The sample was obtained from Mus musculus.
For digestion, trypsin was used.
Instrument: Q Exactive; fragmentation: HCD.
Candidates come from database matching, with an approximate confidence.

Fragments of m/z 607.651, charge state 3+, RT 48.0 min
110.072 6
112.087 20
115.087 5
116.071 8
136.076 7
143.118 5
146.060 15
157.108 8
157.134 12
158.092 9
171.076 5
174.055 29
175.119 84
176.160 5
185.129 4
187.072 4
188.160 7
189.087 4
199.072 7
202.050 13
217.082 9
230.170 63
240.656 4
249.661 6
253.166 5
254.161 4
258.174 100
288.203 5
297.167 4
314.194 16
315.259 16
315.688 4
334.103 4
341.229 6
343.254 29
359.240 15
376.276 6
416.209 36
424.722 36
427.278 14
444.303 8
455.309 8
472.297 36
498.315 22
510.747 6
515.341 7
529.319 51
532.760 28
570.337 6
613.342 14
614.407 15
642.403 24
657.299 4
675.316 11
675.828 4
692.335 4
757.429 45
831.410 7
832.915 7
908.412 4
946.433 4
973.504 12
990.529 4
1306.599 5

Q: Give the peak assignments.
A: 175.119 y1 +R, 444.303 y3 +LR, 515.341 y4 +A, 258.174 y4++, 315.688 y5++ +D, 424.722 y6++ +W[+31.9898], 532.760 y8++ +TD, 343.254 b1 +[+229.1629]-L, 472.297 b2 +E, 529.319 b3 +G, 642.403 b4 +L, 757.429 b5 +D, 973.504 b7 +TD, 1306.599 b9 +W[+31.9898]D, 157.108 y1-H2O, 158.092 y1-NH3, 314.194 y2-NH3, 427.278 y3-NH3, 498.315 y4-NH3, 249.661 y4-NH3++, 613.342 y5-NH3, 831.410 y6-NH3, 416.209 y6-NH3++, 946.433 y7-NH3, 315.259 a1, 614.407 a4, 157.134 internal-AL-CO, 185.129 internal-AL, 187.072 internal-EG, 189.087 internal-DT-CO, 199.072 internal-DT-H2O, 217.082 internal-DT, 334.103 internal-DW[+31.9898], 341.229 internal-ALR, 112.087 immonium R-NH3, 230.170 intact tag

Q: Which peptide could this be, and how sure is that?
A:
- [+229.1629]-LEGLDTDW[+31.9898]DALRR (probable, 90%)

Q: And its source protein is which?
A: Spectrin beta chain, erythrocytic (Sptb, P15508), residues 1135 to 1147.

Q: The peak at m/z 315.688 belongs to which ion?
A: m/z 315.688 represents y5++, namely the last 5 residues (DALRR), charge 2+.

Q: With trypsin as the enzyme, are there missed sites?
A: 1, after R12.